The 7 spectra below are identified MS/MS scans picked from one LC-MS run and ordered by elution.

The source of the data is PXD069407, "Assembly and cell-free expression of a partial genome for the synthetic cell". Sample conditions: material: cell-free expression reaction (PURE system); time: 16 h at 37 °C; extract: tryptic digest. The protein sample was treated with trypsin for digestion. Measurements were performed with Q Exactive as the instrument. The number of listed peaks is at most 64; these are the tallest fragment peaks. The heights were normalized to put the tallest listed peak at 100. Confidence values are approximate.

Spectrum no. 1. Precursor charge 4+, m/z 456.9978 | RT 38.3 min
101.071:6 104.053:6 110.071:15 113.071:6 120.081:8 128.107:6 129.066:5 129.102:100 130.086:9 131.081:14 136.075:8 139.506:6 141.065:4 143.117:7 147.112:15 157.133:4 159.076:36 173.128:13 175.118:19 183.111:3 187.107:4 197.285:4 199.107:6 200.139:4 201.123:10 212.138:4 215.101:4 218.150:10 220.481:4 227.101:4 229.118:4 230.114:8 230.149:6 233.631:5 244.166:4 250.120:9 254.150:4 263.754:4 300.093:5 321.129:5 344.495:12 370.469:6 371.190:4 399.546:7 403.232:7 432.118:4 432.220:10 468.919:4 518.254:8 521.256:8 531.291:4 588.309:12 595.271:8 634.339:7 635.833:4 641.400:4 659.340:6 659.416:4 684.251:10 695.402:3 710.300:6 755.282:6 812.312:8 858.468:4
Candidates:
* VTKPEAGHFAKAGVEAGR, 90%
PTMs: none; Observed mass: 1823.962 Da
Annotated peaks:
- 110.071: imm H
- 120.081: imm F
- 173.128: a2+
- 175.118: y1+
- 183.111: b2-H2O+
- 201.123: b2+
- 432.220: y4+
- 531.291: y5+
- 588.309: y6+
- 635.833: y13++
- 659.340: y7+
- 858.468: y9+

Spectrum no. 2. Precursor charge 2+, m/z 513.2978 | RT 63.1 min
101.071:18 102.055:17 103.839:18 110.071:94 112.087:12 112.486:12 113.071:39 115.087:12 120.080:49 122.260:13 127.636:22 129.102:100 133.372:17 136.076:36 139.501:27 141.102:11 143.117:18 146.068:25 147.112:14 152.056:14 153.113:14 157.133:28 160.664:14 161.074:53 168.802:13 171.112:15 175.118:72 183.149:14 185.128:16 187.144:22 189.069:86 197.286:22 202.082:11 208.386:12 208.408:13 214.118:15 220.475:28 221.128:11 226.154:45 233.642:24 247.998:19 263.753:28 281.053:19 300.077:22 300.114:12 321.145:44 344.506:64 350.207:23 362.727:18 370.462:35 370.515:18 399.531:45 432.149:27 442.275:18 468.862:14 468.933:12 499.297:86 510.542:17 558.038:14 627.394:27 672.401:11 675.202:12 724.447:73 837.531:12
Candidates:
* GMLPKGPLGR, 99%
PTMs: none; Observed mass: 1024.581 Da
Annotated peaks:
- 112.087: imm R-NH3
- 161.074: a2+
- 175.118: y1+
- 189.069: b2+
- 362.727: y7++
- 442.275: y4+
- 499.297: y5+
- 627.394: y6+
- 724.447: y7+
- 837.531: y8+

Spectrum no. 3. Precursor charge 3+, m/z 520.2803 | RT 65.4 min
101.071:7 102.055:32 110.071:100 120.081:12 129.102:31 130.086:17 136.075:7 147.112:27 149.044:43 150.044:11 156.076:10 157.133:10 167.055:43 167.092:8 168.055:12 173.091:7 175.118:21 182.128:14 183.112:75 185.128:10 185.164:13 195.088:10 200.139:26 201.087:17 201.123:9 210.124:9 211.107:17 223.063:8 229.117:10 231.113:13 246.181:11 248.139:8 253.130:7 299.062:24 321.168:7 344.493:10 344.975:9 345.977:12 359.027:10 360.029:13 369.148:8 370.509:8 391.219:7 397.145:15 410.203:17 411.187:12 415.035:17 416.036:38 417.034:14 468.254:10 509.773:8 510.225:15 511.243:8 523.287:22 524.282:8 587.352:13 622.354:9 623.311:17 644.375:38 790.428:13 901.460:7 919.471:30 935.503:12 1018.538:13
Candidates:
* QVEALVEASKEEVK, 90%
PTMs: none; Observed mass: 1557.819 Da
Annotated peaks:
- 101.071: a1+
- 102.055: imm E
- 129.102: y1-H2O+
- 130.086: y1-NH3+
- 147.112: y1+
- 200.139: a2+
- 210.124: b2-H2O+
- 211.107: b2-NH3+
- 246.181: y2+
- 410.203: b4-H2O+
- 411.187: b4-NH3+
- 509.773: y9++
- 523.287: b5-H2O+
- 622.354: b6-H2O+
- 790.428: y7+
- 901.460: y8-H2O+
- 919.471: y8+
- 1018.538: y9+

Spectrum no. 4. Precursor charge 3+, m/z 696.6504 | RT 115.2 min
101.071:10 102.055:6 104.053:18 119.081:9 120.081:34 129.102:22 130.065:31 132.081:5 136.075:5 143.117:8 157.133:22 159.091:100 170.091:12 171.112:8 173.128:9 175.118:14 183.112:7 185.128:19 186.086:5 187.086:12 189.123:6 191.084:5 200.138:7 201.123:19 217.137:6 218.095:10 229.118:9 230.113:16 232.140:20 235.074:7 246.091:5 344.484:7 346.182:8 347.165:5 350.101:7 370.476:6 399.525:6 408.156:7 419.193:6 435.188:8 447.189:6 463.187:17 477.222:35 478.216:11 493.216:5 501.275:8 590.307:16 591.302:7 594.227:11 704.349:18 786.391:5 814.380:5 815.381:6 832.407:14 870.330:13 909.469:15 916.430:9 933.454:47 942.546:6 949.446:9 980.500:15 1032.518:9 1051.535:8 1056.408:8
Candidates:
* M(ox)SDIMFEWVTQNIMNGR, 98%
PTMs: oxidation on M1; Observed mass: 2086.929 Da
Annotated peaks:
- 101.071: imm Q
- 102.055: imm E
- 104.053: imm M
- 120.081: imm F
- 159.091: imm W
- 173.128: int VT-CO
- 175.118: y1+
- 183.112: int VT-H2O
- 201.123: int VT
- 218.095: int MN-CO
- 229.118: int DI
- 230.113: int TQ
- 232.140: y2+
- 235.074: b2+
- 246.091: int MN
- 346.182: y3+
- 350.101: b3+
- 408.156: int MFE
- 435.188: a4+
- 447.189: int SDIM
- 463.187: b4+
- 477.222: y4+
- 590.307: y5+
- 594.227: b5+
- 704.349: y6+
- 815.381: y7-NH3+
- 832.407: y7+
- 870.330: b7+
- 916.430: y8-NH3+
- 933.454: y8+
- 1032.518: y9+
- 1056.408: b8+

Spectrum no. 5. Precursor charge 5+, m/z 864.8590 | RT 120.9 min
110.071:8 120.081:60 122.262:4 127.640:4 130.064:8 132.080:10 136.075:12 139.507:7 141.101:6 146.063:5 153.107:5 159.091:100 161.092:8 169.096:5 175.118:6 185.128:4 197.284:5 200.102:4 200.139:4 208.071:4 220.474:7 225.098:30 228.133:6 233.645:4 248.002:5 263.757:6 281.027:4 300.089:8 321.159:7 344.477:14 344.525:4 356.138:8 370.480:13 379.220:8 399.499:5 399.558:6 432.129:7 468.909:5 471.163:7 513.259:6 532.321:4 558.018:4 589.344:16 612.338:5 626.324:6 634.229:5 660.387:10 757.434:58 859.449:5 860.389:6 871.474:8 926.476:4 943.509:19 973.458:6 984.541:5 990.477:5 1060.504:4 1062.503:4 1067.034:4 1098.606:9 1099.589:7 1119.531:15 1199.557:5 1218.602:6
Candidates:
* SHMDYLLLSYVLYHQGLVPPHIAAGINLNFWPAGPIFR, 90%
PTMs: none; Observed mass: 4319.259 Da
Annotated peaks:
- 110.071: imm H
- 120.081: imm F
- 136.075: imm Y
- 141.101: int PA-CO
- 159.091: imm W
- 169.096: int PA
- 175.118: y1+
- 185.128: int IA
- 200.102: int AAG
- 200.139: int IN-CO
- 225.098: b2+
- 228.133: int IN
- 356.138: b3+
- 379.220: y7++
- 471.163: b4+
- 532.321: y4+
- 589.344: y5+
- 634.229: b5+
- 660.387: y6+
- 757.434: y7+
- 860.389: b7+
- 926.476: y8-NH3+
- 943.509: y8+
- 1060.504: b9+
- 1067.034: b18++

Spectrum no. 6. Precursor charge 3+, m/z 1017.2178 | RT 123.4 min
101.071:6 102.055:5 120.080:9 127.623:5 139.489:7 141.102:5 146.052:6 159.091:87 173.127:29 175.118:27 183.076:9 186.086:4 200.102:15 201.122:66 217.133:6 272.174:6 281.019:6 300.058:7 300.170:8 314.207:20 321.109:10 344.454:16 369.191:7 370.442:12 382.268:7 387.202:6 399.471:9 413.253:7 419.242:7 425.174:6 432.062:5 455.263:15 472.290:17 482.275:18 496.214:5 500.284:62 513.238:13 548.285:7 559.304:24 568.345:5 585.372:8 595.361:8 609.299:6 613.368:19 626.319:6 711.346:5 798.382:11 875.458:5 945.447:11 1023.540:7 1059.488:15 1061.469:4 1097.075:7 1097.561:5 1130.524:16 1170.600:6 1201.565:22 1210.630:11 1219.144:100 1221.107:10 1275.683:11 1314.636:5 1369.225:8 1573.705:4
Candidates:
* SLLWIPFFGQLYWLTGNLLIDRNNR, 90%
PTMs: none; Observed mass: 3048.632 Da
Annotated peaks:
- 101.071: imm Q
- 120.080: imm F
- 159.091: imm W
- 173.127: a2+
- 175.118: y1+
- 186.086: int GQ
- 201.122: b2+
- 272.174: int LW-CO
- 300.170: int LW
- 314.207: b3+
- 413.253: int LLW
- 472.290: a4+
- 482.275: b4-H2O+
- 500.284: b4+
- 559.304: y4+
- 585.372: a5+
- 595.361: b5-H2O+
- 613.368: b5+
- 1023.540: y17++
- 1097.075: y18++
- 1170.600: y19++
- 1210.630: y20-NH3++
- 1219.144: y20++
- 1275.683: y21++

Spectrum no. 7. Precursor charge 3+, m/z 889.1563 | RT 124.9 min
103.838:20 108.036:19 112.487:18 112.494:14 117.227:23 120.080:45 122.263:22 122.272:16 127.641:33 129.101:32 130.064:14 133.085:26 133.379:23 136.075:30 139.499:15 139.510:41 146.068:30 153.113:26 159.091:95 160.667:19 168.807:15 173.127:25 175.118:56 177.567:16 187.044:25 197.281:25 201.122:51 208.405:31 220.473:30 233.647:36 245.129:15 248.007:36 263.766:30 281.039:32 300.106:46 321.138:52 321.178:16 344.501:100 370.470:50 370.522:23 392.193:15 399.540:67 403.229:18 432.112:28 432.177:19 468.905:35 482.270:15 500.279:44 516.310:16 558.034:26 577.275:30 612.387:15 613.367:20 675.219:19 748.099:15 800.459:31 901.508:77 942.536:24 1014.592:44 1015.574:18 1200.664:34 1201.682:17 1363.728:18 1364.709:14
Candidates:
* SLLWIPFFGQLYWLTGNLLIDR, 99%
PTMs: none; Observed mass: 2664.447 Da
Annotated peaks:
- 120.080: imm F
- 136.075: imm Y
- 159.091: imm W
- 173.127: a2+
- 175.118: y1+
- 201.122: b2+
- 392.193: int PFF
- 403.229: y3+
- 482.270: b4-H2O+
- 500.279: b4+
- 516.310: y4+
- 577.275: int PFFGQ
- 613.367: b5+
- 800.459: y7+
- 901.508: y8+
- 1014.592: y9+
- 1200.664: y10+
- 1363.728: y11+